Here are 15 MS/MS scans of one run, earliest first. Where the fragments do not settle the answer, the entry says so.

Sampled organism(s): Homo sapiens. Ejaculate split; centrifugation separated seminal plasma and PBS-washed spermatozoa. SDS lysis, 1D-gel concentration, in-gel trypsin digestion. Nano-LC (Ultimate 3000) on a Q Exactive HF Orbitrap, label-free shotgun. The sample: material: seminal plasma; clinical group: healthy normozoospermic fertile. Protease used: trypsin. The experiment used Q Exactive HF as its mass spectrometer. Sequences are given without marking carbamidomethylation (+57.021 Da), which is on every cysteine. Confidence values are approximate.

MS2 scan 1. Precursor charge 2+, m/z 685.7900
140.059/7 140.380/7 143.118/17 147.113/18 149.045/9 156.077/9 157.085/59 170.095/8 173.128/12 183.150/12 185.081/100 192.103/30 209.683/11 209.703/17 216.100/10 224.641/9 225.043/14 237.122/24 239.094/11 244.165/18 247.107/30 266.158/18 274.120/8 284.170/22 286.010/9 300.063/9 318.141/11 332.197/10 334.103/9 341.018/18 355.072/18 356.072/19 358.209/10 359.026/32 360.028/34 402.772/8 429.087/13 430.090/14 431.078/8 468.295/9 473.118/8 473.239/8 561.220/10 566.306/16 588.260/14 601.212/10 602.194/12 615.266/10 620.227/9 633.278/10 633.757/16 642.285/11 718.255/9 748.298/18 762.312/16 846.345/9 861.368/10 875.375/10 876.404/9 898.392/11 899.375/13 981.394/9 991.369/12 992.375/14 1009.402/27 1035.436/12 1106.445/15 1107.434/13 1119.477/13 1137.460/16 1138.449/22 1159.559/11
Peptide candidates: no confident match

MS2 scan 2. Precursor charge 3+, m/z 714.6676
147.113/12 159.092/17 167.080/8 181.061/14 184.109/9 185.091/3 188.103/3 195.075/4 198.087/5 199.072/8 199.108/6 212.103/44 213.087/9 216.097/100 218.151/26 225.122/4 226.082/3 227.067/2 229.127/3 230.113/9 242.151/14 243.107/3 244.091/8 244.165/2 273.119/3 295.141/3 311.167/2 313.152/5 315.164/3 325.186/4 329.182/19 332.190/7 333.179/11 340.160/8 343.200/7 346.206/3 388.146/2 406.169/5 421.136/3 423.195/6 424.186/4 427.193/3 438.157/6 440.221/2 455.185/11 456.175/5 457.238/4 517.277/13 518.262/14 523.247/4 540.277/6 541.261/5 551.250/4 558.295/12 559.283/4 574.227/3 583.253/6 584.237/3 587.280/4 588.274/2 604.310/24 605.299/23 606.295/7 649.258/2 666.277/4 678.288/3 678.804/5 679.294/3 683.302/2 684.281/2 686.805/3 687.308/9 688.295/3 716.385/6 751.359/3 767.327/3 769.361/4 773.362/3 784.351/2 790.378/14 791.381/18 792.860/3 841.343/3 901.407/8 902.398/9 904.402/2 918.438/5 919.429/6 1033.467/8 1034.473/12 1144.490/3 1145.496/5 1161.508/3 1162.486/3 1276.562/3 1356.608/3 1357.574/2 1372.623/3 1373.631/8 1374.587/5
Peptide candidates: {"SQIQTPNPNQDQWSGQN(+0.98)AK": "about even", "SQIQTPNPN(+0.98)QDQWSGQNAK": "less likely", "SQIQTPNPNQ(+0.98)DQWSGQNAK": "less likely", "SQIQTPNPNQDQWSGQ(+0.98)NAK": "less likely"}
Matched peaks (top candidate): y1 = 147.11; immonium W = 159.09; internal-PN-CO = 184.11; a2 = 188.10; b2-H2O = 198.09; b2-NH3 = 199.07; internal-TP = 199.11; internal-PN = 212.10; b2 = 216.10; y2 = 218.15; internal-QT = 230.11; internal-QI = 242.15; internal-SGQ = 273.12; internal-TPN-H2O = 295.14; b3-H2O = 311.17; internal-TPN = 313.15; internal-IQT-H2O = 325.19; b3 = 329.18; y3 = 333.18; internal-PNQ = 340.16; internal-IQT = 343.20; internal-SGQN(+0.98) = 388.15; b4-NH3 = 440.22; b4 = 457.24; y5 = 518.26; b5-H2O = 540.28; b5-NH3 = 541.26; b5 = 558.30; internal-PNQDQ = 583.25; y6-H2O = 587.28; y6-NH3 = 588.27; y6 = 605.30; y12-NH3++ = 678.80; y12++ = 687.31; b7-H2O = 751.36; y7-H2O = 773.36; y14-NH3++ = 784.35; y7 = 791.38; y14++ = 792.86; y8-H2O = 901.41; y8-NH3 = 902.40; y8 = 919.43; y9 = 1034.47; y10-H2O = 1144.49; y10-NH3 = 1145.50; y11 = 1276.56; y12-NH3 = 1356.61; y12 = 1373.63

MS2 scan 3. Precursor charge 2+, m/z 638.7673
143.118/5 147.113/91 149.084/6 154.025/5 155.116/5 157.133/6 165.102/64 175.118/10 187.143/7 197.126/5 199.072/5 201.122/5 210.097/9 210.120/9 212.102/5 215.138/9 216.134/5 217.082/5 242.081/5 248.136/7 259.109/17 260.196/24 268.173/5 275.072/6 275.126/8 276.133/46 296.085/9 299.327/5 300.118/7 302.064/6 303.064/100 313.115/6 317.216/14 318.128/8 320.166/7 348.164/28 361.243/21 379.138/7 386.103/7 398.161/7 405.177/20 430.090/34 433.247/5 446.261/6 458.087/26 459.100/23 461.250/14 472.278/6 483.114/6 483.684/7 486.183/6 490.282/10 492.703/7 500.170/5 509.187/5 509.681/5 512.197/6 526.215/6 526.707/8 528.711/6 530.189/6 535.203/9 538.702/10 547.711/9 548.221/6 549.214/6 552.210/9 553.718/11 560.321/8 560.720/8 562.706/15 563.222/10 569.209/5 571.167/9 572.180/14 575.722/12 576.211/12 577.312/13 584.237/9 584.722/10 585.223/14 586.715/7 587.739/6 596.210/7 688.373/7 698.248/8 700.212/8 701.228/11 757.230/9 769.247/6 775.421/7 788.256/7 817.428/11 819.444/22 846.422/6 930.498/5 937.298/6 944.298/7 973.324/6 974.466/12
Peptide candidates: {"FQELESETLK with an iron(III) ion in place of three protons (+52.911 Da); the site is not settled": "highly likely"}
Matched peaks: y1 = 147.11; a2 = 248.14; b2-NH3 = 259.11; y2 = 260.20; b2 = 276.13; internal-SET-H2O = 300.12; internal-SET = 318.13; y3 = 361.24; a3 = 430.09; b3 = 458.09; y4-H2O = 472.28; y4 = 490.28; b4 = 571.17; y5 = 577.31; b5 = 700.21; y7 = 819.44

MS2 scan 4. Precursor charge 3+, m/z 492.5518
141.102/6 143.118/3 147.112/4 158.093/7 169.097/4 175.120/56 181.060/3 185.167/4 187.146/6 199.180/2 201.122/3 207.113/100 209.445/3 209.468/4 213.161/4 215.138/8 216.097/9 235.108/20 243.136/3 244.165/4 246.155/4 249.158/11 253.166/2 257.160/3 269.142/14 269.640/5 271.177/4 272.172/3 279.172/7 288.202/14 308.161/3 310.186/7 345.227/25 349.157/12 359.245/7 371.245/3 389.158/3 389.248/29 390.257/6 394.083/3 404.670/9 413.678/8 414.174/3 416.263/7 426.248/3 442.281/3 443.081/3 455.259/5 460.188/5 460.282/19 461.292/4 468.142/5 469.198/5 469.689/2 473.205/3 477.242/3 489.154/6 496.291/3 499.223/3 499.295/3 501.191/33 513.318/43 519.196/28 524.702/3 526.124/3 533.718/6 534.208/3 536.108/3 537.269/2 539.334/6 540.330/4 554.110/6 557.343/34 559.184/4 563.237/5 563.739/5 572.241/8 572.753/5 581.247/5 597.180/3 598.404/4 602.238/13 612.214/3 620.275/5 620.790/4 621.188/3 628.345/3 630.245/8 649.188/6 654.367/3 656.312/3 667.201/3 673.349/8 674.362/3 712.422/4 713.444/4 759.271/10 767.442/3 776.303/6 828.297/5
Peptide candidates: {"AYLEEECPATLR and an aluminium ion in place of three protons (+23.958 Da), position not fixed by the fragments": "highly likely"}
Matched peaks: internal-PA-CO = 141.10; y1-NH3 = 158.09; internal-PA = 169.10; y1 = 175.12; internal-TL-CO = 187.15; a2 = 207.11; internal-TL = 215.14; b2 = 235.11; y2-NH3 = 271.18; y5++ = 279.17; y2 = 288.20; y3-H2O = 371.25; y3 = 389.25; y4-H2O = 442.28; y4 = 460.28; b4 = 501.19; y5-H2O = 539.33; y5 = 557.34; a5 = 602.24; b5-H2O = 612.21; b5 = 630.25; b6 = 759.27

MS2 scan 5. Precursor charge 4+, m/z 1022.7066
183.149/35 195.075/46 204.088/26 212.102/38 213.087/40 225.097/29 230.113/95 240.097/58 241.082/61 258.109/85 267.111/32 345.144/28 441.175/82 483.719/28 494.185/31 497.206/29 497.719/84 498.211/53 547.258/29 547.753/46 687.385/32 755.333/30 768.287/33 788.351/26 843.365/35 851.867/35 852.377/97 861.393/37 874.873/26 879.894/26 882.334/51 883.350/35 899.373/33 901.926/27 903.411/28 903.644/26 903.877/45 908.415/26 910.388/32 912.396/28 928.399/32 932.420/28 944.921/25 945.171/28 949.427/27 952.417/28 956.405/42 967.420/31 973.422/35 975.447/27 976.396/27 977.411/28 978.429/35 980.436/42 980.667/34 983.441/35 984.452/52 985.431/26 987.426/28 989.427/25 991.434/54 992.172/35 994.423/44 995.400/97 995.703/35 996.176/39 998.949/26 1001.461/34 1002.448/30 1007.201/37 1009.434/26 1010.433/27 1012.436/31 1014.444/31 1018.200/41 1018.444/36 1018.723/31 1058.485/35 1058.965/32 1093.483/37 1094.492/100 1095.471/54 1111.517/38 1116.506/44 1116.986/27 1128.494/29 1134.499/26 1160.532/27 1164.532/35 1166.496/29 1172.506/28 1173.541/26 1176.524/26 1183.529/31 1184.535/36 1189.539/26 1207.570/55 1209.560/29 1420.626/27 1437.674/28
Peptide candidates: {"QESSESHNIVITEHEVAQDDHLTQQYNEDRNPIST plus an aluminium ion in place of three protons (+23.958 Da), site not determined": "about even"}
Matched peaks: a2 = 230.11; b2-H2O = 240.10; b2-NH3 = 241.08; b2 = 258.11; internal-EH = 267.11; b3 = 345.14; b8-H2O++ = 441.18; internal-TEHE = 497.21; b9-H2O++ = 497.72; b9-NH3++ = 498.21; b10-H2O++ = 547.26; b10-NH3++ = 547.75; y6 = 687.39; b7-NH3 = 768.29; y14-NH3++ = 843.37; b15-NH3++ = 852.38; b8-NH3 = 882.33; b8 = 899.37; b16-NH3++ = 901.93; a9 = 984.45; b9-H2O = 994.42; b9-NH3 = 995.40; b18-NH3++ = 1001.46; b9 = 1012.44; precursor-H2O++++ = 1018.20; precursor-NH3++++ = 1018.44; b19-H2O++ = 1058.49; b19-NH3++ = 1058.97; b10-H2O = 1093.48; b10-NH3 = 1094.49; b10 = 1111.52; b20-NH3++ = 1116.51; b29+++ = 1134.50; y30+++ = 1176.52; y20++ = 1184.54; b11-NH3 = 1207.57; b13-NH3 = 1437.67

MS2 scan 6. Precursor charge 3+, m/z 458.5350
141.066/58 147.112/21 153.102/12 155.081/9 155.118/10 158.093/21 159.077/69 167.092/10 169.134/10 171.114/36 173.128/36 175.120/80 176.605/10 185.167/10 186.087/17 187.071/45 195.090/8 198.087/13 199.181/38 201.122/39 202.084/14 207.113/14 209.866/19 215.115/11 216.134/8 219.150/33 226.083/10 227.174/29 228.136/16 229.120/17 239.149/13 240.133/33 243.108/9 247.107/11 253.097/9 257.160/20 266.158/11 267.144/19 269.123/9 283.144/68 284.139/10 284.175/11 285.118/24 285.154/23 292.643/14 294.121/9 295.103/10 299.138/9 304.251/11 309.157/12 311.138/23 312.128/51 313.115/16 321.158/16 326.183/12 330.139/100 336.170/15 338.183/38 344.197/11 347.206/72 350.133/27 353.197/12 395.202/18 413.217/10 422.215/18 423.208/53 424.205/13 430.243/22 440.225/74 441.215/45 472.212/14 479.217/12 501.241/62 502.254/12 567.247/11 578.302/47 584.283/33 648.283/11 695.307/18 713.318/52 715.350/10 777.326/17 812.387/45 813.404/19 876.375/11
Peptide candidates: {"GEYFVEM(+15.99)YYR selected as M+1": "almost certain"}
Modifications: oxidation on M7; Calculated mass: 1371.5805 Da
Matched peaks: y1-NH3 = 158.09; a2 = 159.08; y1 = 175.12; b2 = 187.07; y2-NH3 = 321.16; y2 = 338.18; b3 = 350.13; y3 = 501.24; y4-CH4SO = 584.28; y4 = 648.28; y5 = 777.33; y6 = 876.38

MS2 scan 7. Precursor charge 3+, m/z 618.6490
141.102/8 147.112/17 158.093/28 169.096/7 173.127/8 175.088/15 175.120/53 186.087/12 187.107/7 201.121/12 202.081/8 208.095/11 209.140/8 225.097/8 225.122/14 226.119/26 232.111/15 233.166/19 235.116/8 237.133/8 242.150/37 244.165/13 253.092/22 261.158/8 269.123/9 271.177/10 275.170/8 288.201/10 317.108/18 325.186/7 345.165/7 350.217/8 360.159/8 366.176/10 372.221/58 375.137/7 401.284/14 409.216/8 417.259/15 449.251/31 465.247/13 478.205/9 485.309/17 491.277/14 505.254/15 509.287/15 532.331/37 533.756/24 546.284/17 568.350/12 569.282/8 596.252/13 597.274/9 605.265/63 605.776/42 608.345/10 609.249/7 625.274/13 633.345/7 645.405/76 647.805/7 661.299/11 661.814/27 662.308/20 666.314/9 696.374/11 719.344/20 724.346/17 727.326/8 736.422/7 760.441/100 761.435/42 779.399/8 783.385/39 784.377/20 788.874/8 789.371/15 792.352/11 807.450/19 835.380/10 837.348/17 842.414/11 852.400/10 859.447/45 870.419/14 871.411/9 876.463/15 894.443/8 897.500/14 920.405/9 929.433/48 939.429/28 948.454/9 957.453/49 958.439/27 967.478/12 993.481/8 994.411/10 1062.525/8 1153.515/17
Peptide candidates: {"FLRPGD(-18.01)DSSHDLMLLR": "about even", "FLRPGDD(-18.01)SSHDLMLLR": "about even"}
Matched peaks (top candidate): y1-NH3 = 158.09; y1 = 175.12; a2 = 233.17; b2 = 261.16; y2-NH3 = 271.18; y2 = 288.20; internal-DLM = 360.16; internal-HDL = 366.18; y3 = 401.28; b3 = 417.26; y7++ = 449.25; y4 = 532.33; b11-H2O++ = 596.25; b11++ = 605.27; y5 = 645.41; b12++ = 661.81; y12-NH3++ = 662.31; y13++ = 719.34; b13++ = 727.33; y6 = 760.44; b7 = 783.39; y14-NH3++ = 788.87; y14-NH3++ 13C = 789.37; a8 = 842.41; b8-H2O = 852.40; b8 = 870.42; y7 = 897.50; b9-H2O = 939.43; b9 = 957.45

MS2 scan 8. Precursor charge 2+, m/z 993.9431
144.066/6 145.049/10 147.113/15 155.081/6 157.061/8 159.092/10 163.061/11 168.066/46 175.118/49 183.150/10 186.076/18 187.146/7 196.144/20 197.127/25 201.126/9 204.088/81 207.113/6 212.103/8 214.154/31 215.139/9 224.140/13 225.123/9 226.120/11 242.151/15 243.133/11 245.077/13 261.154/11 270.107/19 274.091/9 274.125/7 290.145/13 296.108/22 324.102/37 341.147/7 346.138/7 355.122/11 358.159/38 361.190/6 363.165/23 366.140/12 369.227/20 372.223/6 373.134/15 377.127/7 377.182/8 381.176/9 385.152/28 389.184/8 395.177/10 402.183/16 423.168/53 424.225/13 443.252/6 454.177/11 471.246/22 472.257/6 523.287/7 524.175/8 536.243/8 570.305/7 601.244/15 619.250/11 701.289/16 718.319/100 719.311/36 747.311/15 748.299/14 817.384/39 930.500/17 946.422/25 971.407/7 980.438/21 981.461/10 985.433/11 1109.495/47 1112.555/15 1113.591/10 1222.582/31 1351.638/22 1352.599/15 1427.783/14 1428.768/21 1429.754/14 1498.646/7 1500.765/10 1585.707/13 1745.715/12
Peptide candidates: {"QLCSFEIYEVPW(+15.99)EDR": "more likely than not", "QLCSFEIYEVP(+15.99)WEDR": "less likely"}
Matched peaks (top candidate): immonium W = 159.09; y1 = 175.12; a2 = 214.15; b2-H2O = 224.14; b2-NH3 = 225.12; b2 = 242.15; y2 = 290.15; b3-NH3 = 385.15; b3 = 402.18; b5-NH3 = 619.25; y5-NH3 = 701.29; y5 = 718.32; b6-H2O = 747.31; b6-NH3 = 748.30; y6 = 817.38; y7 = 946.42; precursor-NH3++ = 985.43; y8 = 1109.50; y9 = 1222.58; y10 = 1351.64; y12 = 1585.71; y13 = 1745.72

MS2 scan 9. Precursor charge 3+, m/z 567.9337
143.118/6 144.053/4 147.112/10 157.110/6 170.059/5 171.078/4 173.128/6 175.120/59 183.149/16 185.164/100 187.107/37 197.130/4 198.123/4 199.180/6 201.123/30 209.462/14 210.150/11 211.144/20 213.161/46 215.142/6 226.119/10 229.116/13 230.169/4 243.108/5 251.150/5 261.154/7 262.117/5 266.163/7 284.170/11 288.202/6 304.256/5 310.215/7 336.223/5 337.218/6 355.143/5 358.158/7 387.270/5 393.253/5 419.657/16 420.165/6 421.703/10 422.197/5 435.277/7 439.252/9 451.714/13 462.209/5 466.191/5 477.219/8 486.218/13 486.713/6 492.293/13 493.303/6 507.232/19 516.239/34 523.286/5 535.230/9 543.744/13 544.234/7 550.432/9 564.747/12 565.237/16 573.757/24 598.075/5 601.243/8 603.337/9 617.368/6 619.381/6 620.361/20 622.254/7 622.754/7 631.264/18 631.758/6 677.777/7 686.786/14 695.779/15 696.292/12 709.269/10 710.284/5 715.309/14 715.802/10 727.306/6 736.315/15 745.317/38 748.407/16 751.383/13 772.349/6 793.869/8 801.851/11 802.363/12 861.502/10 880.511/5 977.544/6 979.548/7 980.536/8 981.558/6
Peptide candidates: {"VLVEDDEIMQGFIR + a calcium ion in place of two protons (+37.947 Da) (site open)": "highly likely"}
Matched peaks: y1-H2O = 157.11; y1 = 175.12; a2 = 185.16; internal-VE-CO = 201.12; b2 = 213.16; internal-VE = 229.12; y2 = 288.20; y3 = 435.28; y4 = 492.29; y9-H2O++ = 564.75; y9-NH3++ = 565.24; y9++ = 573.76; y5-NH3 = 603.34; y5 = 620.36; y10-H2O++ = 622.25; y10-NH3++ = 622.75; y10++ = 631.26; y11-H2O++ = 686.79; y11++ = 695.78; b6 = 709.27; y12-H2O++ = 736.32; y12++ = 745.32; y6 = 751.38; y13++ = 801.85

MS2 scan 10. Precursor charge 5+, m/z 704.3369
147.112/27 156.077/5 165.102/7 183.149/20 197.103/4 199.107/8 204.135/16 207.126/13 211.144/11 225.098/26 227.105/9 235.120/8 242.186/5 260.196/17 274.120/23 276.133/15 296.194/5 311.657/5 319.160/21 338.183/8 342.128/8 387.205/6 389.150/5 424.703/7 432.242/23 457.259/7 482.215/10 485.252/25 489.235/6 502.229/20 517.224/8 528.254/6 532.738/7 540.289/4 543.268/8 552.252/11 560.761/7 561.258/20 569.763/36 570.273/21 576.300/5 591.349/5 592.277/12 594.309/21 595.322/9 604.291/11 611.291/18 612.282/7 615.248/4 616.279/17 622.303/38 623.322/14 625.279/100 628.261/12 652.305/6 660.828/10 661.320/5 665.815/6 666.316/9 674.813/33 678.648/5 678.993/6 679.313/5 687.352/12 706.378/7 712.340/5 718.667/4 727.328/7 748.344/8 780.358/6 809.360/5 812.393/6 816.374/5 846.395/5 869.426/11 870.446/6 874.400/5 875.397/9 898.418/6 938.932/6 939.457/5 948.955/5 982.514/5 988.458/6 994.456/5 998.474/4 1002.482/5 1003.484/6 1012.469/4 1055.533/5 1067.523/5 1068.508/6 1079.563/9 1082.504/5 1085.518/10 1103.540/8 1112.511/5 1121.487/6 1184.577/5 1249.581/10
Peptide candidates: no peptide assigned

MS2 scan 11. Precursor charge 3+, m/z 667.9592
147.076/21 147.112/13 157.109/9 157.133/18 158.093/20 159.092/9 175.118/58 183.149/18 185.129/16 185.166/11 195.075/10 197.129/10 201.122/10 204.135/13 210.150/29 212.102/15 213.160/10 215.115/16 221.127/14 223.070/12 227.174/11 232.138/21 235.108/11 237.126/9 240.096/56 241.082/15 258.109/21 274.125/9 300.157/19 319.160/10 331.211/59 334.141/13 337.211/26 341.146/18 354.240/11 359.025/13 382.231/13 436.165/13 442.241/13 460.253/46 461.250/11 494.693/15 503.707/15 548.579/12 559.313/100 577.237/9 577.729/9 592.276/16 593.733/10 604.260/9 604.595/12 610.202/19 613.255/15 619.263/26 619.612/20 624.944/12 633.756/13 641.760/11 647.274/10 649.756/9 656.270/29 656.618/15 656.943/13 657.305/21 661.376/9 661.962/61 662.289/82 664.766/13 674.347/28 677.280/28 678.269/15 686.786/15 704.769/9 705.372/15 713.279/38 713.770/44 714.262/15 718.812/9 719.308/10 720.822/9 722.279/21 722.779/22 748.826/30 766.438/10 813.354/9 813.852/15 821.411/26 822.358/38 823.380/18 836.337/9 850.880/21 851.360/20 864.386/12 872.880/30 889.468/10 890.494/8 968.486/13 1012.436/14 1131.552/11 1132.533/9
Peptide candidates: unassigned

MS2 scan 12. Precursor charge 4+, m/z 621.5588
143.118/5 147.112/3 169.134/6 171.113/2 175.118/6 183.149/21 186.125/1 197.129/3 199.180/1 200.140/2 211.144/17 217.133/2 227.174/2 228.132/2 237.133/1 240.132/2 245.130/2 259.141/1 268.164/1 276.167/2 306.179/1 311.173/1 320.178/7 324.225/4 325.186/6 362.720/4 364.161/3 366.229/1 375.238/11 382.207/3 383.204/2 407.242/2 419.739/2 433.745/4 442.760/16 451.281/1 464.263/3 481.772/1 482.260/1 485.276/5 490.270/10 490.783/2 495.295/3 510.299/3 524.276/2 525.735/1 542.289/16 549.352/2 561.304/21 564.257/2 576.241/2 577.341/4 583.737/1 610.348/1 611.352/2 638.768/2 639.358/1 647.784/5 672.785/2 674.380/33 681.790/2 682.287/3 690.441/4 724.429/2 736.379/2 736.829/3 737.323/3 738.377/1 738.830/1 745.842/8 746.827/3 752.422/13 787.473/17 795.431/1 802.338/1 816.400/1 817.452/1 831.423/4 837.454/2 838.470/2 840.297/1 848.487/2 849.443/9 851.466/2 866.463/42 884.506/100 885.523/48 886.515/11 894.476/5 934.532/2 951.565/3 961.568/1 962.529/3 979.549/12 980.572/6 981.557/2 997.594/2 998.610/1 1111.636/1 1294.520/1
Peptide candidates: {"AVVHGILM(+15.99)GVPVPFPIPEPDGCK plus a calcium ion in place of two protons (+37.947 Da), site not determined": "about even"}
Matched peaks: a2 = 143.12; y1 = 147.11; b2 = 171.11; y3 = 364.16; b4 = 407.24; b5 = 464.26; a6 = 549.35; y5 = 576.24; b6 = 577.34; y11-H2O++ = 638.77; y11++ = 647.78; b7 = 690.44; y13-H2O++ = 736.83; y13-NH3++ = 737.32; y13++ = 745.84; b8 = 837.45; y7 = 840.30; b9 = 894.48; y11 = 1294.52

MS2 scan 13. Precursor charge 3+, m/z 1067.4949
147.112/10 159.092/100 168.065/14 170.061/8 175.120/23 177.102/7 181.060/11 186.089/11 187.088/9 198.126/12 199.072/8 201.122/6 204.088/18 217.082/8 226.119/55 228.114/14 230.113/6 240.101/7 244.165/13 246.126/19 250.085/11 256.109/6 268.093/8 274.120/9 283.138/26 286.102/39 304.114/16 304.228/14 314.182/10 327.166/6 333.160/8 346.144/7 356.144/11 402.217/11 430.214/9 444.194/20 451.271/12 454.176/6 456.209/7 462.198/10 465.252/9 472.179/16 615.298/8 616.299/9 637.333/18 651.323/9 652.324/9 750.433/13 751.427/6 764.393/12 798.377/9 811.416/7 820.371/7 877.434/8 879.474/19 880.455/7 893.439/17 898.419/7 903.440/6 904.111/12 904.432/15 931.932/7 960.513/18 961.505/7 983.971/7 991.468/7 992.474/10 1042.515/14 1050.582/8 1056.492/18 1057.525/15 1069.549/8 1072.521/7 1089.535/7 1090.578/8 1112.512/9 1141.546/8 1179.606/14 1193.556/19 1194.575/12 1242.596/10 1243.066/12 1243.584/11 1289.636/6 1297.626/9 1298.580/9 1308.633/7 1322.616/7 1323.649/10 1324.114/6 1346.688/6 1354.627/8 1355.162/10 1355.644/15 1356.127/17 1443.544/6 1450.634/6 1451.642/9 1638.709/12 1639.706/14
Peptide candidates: {"ESSWPQGFGQLTQLGM(+15.99)EQ(+0.98)HYELGEYIR": "more likely than not", "ESSWPQGFGQLTQ(+0.98)LGM(+15.99)EQHYELGEYIR": "less likely"}
Matched peaks (top candidate): immonium W = 159.09; y1 = 175.12; b2-H2O = 199.07; b2 = 217.08; b3-H2O = 286.10; b3 = 304.11; internal-QGF = 333.16; y3 = 451.27; b4-H2O = 472.18; y5 = 637.33; y7 = 879.47; y16++ = 992.47; y8 = 1042.52; y19++ = 1141.55; y21++ = 1243.58; y10 = 1308.63; y23++ = 1356.13

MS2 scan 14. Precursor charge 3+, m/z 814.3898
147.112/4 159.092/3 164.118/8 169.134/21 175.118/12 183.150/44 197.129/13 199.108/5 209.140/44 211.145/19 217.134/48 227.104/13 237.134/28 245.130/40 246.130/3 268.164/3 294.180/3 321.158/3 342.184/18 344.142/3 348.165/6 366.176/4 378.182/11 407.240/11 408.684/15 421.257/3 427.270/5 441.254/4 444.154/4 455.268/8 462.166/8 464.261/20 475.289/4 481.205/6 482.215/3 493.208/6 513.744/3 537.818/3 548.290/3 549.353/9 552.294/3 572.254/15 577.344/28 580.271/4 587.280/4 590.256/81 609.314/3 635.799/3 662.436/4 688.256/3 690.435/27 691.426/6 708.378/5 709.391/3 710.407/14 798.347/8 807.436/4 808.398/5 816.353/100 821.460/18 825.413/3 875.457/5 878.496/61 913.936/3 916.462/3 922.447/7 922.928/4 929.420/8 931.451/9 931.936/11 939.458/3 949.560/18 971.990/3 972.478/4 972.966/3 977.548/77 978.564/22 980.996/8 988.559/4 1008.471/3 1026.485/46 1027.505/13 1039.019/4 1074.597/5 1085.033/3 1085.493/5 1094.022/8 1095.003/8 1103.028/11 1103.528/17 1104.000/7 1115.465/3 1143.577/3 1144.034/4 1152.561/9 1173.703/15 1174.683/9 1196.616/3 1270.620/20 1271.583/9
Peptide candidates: no peptide assigned

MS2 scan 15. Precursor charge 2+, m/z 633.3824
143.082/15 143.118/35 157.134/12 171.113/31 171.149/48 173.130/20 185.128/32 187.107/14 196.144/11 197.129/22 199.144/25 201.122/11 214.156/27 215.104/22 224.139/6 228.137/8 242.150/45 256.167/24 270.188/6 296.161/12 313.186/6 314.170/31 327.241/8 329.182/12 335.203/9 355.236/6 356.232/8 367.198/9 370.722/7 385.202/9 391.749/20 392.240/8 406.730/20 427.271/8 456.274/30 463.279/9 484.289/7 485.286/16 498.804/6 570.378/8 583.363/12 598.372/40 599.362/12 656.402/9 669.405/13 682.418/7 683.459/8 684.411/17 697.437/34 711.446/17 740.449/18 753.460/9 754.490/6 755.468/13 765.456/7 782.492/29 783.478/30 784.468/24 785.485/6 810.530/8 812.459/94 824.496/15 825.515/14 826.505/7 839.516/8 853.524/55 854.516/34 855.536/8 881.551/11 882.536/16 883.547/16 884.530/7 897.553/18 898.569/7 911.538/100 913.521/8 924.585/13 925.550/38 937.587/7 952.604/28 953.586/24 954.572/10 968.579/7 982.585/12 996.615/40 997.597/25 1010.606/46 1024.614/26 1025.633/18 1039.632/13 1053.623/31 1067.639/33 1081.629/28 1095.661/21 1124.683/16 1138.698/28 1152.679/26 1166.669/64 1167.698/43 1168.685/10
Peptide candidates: {"TVQIAAVVD(-18.01)VIR": "less likely"}
Matched peaks: a2 = 173.13; b2 = 201.12; b3 = 329.18; y4 = 484.29; y5 = 583.36; y6 = 682.42; y7 = 753.46; b8-NH3 = 765.46; b8 = 782.49; y8 = 824.50; y9 = 937.59